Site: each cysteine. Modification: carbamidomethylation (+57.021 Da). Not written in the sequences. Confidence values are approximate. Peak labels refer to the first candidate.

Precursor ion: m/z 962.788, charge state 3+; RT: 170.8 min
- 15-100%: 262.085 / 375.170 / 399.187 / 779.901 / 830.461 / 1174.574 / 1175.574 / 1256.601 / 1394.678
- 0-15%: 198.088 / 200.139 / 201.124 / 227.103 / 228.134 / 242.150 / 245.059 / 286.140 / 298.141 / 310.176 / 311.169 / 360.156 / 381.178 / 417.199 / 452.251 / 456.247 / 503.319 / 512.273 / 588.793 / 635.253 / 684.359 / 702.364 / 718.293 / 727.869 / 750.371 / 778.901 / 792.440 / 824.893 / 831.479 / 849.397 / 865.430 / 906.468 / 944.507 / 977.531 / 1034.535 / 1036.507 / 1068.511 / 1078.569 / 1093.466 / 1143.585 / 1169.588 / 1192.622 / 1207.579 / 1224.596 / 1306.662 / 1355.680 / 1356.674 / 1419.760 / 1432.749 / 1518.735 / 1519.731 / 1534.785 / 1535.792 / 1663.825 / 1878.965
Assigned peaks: 198.09 [b2-CH4SO], 200.14 [int LN-CO], 227.10 [int PE], 228.13 [int LN], 245.06 [b2-NH3], 262.09 [b2], 311.17 [b3-CH4SO], 360.16 [int PFD], 375.17 [b3], 456.25 [int PETK], 503.32 [y4], 635.25 [int PFDQM[Oxidation]], 684.36 [int PETKLD], 830.46 [y7], 977.53 [y8], 1068.51 [y18-NH3 2+], 1078.57 [y9], 1192.62 [y10], 1224.60 [y21-CH4SO 2+], 1256.60 [y21 2+], 1306.66 [y11], 1419.76 [y12], 1534.79 [y13], 1535.79 [y13 isotope], 1663.83 [y14]
Best match: NM[Oxidation]IPFDQM[Oxidation]TIEDLNNTFPETKLDK (prob. 90%)
Modified residues: oxidation on M2 and oxidation on M8
Elemental formula: C125H196N30O44S2
Cleavages seen: 11 of 23
From protein: ATP synthase subunit d, mitochondrial (atp5pd, Q6PC77)
Observed mass: 2885.342 Da

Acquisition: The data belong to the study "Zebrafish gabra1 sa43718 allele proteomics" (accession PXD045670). The sample was taken from Danio rerio. Sample details: material: whole brain homogenate. Protease: trypsin. Measured on Q Exactive.